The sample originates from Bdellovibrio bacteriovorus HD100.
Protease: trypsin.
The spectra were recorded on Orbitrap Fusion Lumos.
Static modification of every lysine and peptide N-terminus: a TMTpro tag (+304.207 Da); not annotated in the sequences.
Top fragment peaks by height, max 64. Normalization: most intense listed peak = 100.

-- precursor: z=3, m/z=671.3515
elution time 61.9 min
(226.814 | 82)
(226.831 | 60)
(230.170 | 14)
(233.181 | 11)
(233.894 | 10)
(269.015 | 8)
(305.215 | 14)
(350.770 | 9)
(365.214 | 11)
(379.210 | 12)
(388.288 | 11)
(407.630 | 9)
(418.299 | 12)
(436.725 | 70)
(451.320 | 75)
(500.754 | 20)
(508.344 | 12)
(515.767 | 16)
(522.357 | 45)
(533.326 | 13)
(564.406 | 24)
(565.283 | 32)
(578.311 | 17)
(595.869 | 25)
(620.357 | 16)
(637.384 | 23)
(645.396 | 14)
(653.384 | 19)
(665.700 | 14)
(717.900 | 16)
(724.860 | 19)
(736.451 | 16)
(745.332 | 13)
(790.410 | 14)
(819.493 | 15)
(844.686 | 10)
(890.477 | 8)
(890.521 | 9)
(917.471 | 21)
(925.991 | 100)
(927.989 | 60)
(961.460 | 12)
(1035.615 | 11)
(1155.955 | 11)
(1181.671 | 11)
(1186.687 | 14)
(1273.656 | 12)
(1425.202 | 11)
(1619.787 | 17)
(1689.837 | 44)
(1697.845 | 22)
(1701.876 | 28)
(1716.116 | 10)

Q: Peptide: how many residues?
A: Length: 12 residues.

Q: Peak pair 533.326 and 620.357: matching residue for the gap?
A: gap=87.031; residue=serine (S); residue mass=87.032

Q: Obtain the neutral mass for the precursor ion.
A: 2011.033 Da = 3 × (m/z − 1.00728).

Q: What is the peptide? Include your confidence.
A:
* LDSHDWAM[Oxidation]VDAK (confidence 0.99)

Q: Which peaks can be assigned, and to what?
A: y1 451.320, b5 2+ 436.725, y2 522.357, b7 2+ 565.283, y3 637.384, b3 620.357, y4 736.451, y5-CH4SO 819.493, intact tag 305.215, b2 533.326, b1 418.299, b4 2+ 379.210, y6-CH4SO 890.521